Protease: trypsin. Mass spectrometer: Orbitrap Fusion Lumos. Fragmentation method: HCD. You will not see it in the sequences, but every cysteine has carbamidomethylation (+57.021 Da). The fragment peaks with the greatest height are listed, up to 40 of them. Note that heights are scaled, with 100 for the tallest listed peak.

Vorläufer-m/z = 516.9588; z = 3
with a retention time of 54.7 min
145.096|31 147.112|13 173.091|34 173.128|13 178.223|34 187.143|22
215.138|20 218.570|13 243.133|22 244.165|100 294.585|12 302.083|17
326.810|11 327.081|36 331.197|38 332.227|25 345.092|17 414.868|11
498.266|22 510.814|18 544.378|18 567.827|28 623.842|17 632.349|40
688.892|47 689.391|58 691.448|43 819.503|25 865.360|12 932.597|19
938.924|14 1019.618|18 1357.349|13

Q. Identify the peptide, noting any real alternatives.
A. ATLEDSLQFVLGKK
Match probability: 99%

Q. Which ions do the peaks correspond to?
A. y12^2+ isotope at 689.391, y12^2+ at 688.892, y6 at 691.448, y11^2+ at 632.349, b2 at 173.091, a2 at 145.096, y10^2+ at 567.827, y3 at 332.227, y7 at 819.503, int LE at 243.133, int TL-28 at 187.143, int TL at 215.138, y8 at 932.597, y5 at 544.378, y9 at 1019.618, y11-17^2+ at 623.842, y1 at 147.112

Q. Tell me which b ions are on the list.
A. b2.